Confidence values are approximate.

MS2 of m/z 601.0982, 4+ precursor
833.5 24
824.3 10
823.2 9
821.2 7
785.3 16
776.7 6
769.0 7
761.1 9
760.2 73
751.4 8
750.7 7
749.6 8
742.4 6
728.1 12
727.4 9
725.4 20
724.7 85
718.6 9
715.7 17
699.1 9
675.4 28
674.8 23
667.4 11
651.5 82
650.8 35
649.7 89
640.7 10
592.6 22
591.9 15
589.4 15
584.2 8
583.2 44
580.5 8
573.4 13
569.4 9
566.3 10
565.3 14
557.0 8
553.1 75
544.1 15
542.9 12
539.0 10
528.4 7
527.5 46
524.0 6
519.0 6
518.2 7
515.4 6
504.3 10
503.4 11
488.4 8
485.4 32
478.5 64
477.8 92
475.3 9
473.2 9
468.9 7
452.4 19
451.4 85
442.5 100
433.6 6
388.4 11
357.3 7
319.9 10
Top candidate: K(tmtpro)GDEVDGVDEVAK(tmtpro)K(tmtpro)
P(correct): 95%
Not ruled out: none close
Molecular formula: C86[13C]21H180N20[15N]6O34
Calculated mass: 2400.3682 Da
Intensity explained: 54%
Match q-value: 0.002
From protein: Poly [ADP-ribose] polymerase 1 (PARP1, P09874)
Position in protein: 209-222
Stretches of unproven order: K1-V5, D9-E10
Matched peaks:
833.5 24 (b5)
824.3 10 (?)
823.2 9 (?)
821.2 7 (?)
785.3 16 (y9 2+)
776.7 6 (?)
769.0 7 (?)
761.1 9 (?)
760.2 73 (b12 2+)
751.4 8 (?)
750.7 7 (?)
749.6 8 (?)
742.4 6 (?)
728.1 12 (?)
727.4 9 (y8 2+)
725.4 20 (?)
724.7 85 (b11 2+)
718.6 9 (?)
715.7 17 (?)
699.1 9 (y7 2+)
675.4 28 (?)
674.8 23 (b10 2+)
667.4 11 (?)
651.5 82 (?)
650.8 35 (?)
649.7 89 (y6 2+)
640.7 10 (?)
592.6 22 (?)
591.9 15 (?)
589.4 15 (?)
584.2 8 (?)
583.2 44 (?)
580.5 8 (?)
573.4 13 (?)
569.4 9 (?)
566.3 10 (?)
565.3 14 (?)
557.0 8 (?)
553.1 75 (b8 2+)
544.1 15 (?)
542.9 12 (?)
539.0 10 (?)
528.4 7 (?)
527.5 46 (y4 2+)
524.0 6 (?)
519.0 6 (?)
518.2 7 (?)
515.4 6 (?)
504.3 10 (?)
503.4 11 (b7 2+)
488.4 8 (?)
485.4 32 (y8 3+)
478.5 64 (?)
477.8 92 (y3 2+)
475.3 9 (?)
473.2 9 (?)
468.9 7 (?)
452.4 19 (y1 iso1)
451.4 85 (y1)
442.5 100 (y2 2+)
433.6 6 (?)
388.4 11 (?)
357.3 7 (?)
319.9 10 (?)

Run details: The analysed material came from Homo sapiens. Recorded for this sample: strain: HEK293T; material: cell lysate, soluble fraction after heating; treatment: thermal gradient 42-62 °C (PISA); fraction: 2. Proteolysis: trypsin. These are CID spectra acquired on Orbitrap Eclipse. Fragment masses are of low resolution, good to about 0.5 m/z.